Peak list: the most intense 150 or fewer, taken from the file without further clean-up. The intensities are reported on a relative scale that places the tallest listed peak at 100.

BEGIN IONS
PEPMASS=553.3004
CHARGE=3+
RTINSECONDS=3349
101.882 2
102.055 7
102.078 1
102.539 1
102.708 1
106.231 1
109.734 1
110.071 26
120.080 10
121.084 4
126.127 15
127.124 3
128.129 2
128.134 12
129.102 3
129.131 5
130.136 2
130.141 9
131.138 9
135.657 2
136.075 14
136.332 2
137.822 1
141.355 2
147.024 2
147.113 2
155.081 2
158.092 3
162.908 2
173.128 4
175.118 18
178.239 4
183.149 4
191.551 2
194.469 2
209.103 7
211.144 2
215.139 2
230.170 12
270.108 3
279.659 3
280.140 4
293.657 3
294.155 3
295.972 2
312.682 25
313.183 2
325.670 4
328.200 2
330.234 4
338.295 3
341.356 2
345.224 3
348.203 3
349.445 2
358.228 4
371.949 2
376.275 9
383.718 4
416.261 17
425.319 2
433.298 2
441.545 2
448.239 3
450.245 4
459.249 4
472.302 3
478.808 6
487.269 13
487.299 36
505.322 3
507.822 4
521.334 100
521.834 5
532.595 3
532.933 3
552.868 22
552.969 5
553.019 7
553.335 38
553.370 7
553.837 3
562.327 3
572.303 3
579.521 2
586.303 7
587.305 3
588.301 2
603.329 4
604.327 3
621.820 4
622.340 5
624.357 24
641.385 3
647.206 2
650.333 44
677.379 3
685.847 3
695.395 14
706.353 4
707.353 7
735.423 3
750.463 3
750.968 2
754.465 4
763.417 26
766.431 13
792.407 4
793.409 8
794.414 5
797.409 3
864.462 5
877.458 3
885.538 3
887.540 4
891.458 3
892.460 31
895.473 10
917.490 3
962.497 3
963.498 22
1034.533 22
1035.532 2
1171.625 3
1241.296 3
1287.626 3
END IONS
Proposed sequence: [TMT6plex]-QEYLEAAHAAGIR - very strong, 99%
PTMs: a TMT 6/10/11-plex tag on the N-terminus
Precursor mass error: +0.4 ppm
Intensity explained: 55%
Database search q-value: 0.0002
From protein: Uridine phosphorylase 1 (UPP1, A0ABI7XSI2)
Position in protein: 272-284
Protein's organism: Felis catus
Measured neutral mass: 1656.879 Da
Fragment matches:
650.33 b3
487.30 y5
892.46 b5
763.42 b4
110.07 immonium H
312.68 y6²⁺
624.36 y6
1034.53 b7
963.50 b6
175.12 y1
416.26 y4
126.13 tag reporter
136.08 immonium Y
695.40 y7
487.27 b2
766.43 y8
230.17 intact tag
128.13 tag reporter
895.47 y9
130.14 tag reporter
131.14 tag reporter
102.06 immonium E
209.10 int AH
586.30 b8²⁺
129.13 tag reporter
622.34 a3
864.46 a5
621.82 b9²⁺
358.23 b1
383.72 y8²⁺
330.23 a1
280.14 int AAH
448.24 y9²⁺
1171.63 y11
345.22 y3
685.85 b11²⁺
127.12 tag reporter
158.09 y1-NH3
877.46 y9-H2O
348.20 y7²⁺
735.42 a4
1035.53 b7 13C
328.20 y3-NH3
313.18 y6²⁺ 13C
128.13 tag reporter
130.14 tag reporter

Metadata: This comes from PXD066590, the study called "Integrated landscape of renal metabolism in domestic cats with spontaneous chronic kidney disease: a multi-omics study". Organism: Felis catus. Digestion was done with trypsin. Instrument: Orbitrap Fusion Lumos.